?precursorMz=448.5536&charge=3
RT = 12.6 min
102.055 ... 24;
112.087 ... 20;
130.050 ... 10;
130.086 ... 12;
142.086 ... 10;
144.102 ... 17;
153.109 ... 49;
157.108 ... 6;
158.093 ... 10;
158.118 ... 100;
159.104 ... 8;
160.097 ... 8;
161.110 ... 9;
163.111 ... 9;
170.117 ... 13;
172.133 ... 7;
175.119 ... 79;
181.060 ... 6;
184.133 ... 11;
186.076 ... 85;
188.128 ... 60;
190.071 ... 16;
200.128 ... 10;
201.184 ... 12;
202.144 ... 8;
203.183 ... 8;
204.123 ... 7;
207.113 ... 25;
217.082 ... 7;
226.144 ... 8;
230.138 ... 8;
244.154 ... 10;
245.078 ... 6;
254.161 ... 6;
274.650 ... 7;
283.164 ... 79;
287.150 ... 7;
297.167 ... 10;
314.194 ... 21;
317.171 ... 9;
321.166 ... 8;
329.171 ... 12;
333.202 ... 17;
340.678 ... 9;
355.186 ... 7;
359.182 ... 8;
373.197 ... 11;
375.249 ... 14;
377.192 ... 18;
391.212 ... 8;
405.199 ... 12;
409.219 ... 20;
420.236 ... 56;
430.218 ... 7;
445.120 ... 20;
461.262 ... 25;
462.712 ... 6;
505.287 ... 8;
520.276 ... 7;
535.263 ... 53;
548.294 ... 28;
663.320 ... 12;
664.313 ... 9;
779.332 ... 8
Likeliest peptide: [iTRAQ8plex]-DDEDSFRR
Assignment confidence: very strong
Modified residues: an iTRAQ 8-plex tag on the N-terminus; Calculated mass: 1342.6420 Da; Intensity explained: 40%; Bond coverage: 5 of 7; Precursor neutral mass: 1342.639 Da
Fragment matches:
  102.055 Imm-E
  112.087 Imm-R-NH3
  157.108 y1-H2O
  158.093 y1-NH3
  175.119 y1
  274.650 y4-NH3++
  283.164 y4++
  314.194 y2-NH3
  340.678 y5++
  373.197 internal SFR-H2O
  391.212 internal SFR
  405.199 y6++
  420.236 b1
  461.262 y3-NH3
  462.712 y7++
  535.263 b2
  548.294 y4-NH3
  663.320 y5-NH3
  664.313 b3
  779.332 b4

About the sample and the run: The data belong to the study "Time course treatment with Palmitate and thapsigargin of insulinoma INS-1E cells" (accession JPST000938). Sample from Rattus rattus. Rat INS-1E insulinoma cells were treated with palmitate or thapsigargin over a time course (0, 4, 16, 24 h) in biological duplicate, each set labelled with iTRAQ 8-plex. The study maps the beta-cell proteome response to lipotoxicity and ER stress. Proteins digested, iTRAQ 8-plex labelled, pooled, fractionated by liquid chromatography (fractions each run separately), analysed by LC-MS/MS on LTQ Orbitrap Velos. The sample: material: INS-1E insulinoma cells; strain: INS-1E. The proteins had been digested by trypsin. Instrument and fragmentation method: LTQ Orbitrap Velos, HCD.